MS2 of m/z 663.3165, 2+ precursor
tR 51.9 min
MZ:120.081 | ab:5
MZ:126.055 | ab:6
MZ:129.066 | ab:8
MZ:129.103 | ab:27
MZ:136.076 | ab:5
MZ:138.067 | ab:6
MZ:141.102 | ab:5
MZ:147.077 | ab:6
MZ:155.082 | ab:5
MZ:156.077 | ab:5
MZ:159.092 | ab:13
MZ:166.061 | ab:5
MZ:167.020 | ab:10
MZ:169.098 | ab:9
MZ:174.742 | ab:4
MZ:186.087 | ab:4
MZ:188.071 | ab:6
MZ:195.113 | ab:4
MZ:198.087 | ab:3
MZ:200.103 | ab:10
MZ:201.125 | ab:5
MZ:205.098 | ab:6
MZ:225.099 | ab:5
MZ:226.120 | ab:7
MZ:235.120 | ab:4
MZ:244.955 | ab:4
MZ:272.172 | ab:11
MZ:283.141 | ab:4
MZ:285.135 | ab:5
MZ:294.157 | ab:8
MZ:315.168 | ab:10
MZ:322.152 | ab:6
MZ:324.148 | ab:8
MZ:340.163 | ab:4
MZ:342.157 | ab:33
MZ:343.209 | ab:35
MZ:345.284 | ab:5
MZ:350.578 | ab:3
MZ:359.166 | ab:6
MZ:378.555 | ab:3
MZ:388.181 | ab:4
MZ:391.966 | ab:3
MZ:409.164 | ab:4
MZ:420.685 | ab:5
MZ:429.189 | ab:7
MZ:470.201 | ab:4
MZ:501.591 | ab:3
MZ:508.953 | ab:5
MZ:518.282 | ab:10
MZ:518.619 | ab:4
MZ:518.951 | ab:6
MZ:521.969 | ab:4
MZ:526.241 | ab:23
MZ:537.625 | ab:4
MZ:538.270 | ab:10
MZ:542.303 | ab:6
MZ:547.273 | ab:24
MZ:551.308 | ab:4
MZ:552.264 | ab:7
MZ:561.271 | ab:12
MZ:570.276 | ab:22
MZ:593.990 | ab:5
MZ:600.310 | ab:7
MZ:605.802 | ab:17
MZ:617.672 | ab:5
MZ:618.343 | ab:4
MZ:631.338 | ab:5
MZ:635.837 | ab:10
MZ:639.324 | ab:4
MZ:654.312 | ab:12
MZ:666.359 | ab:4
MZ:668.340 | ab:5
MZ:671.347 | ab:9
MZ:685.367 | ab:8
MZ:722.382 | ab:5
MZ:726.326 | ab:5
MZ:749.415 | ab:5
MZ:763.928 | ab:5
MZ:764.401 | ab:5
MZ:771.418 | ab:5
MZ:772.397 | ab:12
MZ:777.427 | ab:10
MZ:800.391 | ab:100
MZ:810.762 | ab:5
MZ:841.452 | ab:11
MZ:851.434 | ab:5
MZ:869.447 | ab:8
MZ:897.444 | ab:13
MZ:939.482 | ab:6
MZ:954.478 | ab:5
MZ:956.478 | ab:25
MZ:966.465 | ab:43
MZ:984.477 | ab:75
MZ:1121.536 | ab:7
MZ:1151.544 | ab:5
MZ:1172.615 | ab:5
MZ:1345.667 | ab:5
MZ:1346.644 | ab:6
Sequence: DSRQLAEPSHW
Assignment confidence: 99%
Alternative assignments: none close
Mods: none
Precursor error: +1.8 ppm
Cleavages seen: 8 of 10
Peaks accounted for:
* 205.098 = y1
* 342.157 = y2
* 429.189 = y3
* 526.241 = y4
* 726.326 = y6
* 605.802 = y10++
* 359.166 = b3
* 600.310 = b5
* 671.347 = b6
* 800.391 = b7
* 897.444 = b8
* 984.477 = b9
* 1121.536 = b10
* 561.271 = b10++
* 324.148 = y2-H2O
* 470.201 = b4-NH3
* 966.465 = b9-H2O
* 552.264 = b10-H2O++
* 772.397 = a7
* 869.447 = a8
* 956.478 = a9
* 654.312 = parent-H2O++
* 225.099 = int SH
* 322.152 = int PSH
* 159.092 = Imm-W

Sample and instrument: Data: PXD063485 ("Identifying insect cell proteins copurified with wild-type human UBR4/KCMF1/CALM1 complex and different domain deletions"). Sample: Trichoplusia ni. Conditions of this sample: strain: High Five cells; material: purified recombinant human UBR4/KCMF1/CALM1 complex with copurified insect proteins; extract: HisTrap affinity and size-exclusion purification. Enzyme used for proteolysis: Asp-N. Instrument: Orbitrap Exploris 480, HCD.